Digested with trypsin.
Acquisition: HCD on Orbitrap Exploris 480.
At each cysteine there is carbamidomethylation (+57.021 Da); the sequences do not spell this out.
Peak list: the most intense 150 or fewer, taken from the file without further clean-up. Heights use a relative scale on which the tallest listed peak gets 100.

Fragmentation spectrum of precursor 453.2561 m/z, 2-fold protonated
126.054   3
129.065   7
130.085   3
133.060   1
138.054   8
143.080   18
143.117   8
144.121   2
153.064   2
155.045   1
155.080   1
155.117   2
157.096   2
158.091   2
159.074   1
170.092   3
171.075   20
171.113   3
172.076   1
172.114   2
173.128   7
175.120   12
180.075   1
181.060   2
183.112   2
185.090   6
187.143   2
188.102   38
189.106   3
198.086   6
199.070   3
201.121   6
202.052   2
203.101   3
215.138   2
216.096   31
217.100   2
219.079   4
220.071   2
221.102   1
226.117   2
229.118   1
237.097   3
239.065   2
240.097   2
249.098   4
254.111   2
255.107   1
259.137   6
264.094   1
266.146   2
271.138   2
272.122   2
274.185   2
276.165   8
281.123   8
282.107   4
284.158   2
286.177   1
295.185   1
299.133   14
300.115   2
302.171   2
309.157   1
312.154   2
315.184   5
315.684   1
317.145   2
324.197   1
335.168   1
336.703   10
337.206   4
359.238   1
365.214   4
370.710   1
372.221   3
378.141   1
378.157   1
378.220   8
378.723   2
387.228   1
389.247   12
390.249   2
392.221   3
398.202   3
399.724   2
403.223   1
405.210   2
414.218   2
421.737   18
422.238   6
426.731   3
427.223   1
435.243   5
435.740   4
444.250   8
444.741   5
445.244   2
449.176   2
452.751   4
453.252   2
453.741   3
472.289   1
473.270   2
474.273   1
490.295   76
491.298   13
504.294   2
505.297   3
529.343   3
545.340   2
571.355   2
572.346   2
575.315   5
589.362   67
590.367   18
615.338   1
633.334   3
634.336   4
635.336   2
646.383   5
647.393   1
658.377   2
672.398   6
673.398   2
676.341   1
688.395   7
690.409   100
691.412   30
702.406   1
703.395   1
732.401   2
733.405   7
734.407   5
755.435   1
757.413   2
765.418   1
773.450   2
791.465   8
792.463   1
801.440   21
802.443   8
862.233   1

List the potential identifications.
1. NTTVTLTR (high, 99%)

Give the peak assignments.
690.409: y6
490.295: y4
589.362: y5
188.102: a2
216.096: b2
691.412: y6 isotope
590.367: y5 isotope
299.133: b3-H2O
491.298: y4 isotope
175.120: y1
389.247: y3
336.703: y6-H2O 2+
444.250: precursor-H2O 2+
276.165: y2
791.465: y7
173.128: internal TV-CO
198.086: b2-H2O
672.398: y6-H2O
185.090: internal TT-H2O
259.137: y2-NH3
201.121: internal TV
444.741: precursor-NH3 2+
337.206: y6-H2O 2+ isotope
398.202: b4-H2O
199.070: b2-NH3
203.101: internal TT
372.221: y3-NH3
189.106: a2 isotope
473.270: y4-NH3
571.355: y5-H2O
317.145: b3
158.091: y1-NH3
453.252: precursor 2+
390.249: y3 isotope
673.398: y6-H2O isotope
215.138: internal TL
187.143: internal TL-CO
773.450: y7-H2O
302.171: internal TTV
217.100: b2 isotope
300.115: b3-NH3
445.244: precursor-NH3 2+ isotope
284.158: internal TTV-H2O
183.112: internal TV-H2O
792.463: y7 isotope
295.185: y5 2+
387.228: y7-H2O 2+
474.273: y4-NH3 isotope
472.289: y4-H2O
286.177: y5-H2O 2+

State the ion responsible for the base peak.
m/z 690.409 represents y6, namely the last 6 residues (TVTLTR), charge 1+.

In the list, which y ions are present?
y1, y2, y3, y4, y5, y6 and y7.

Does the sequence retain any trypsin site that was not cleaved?
No missed cleavages.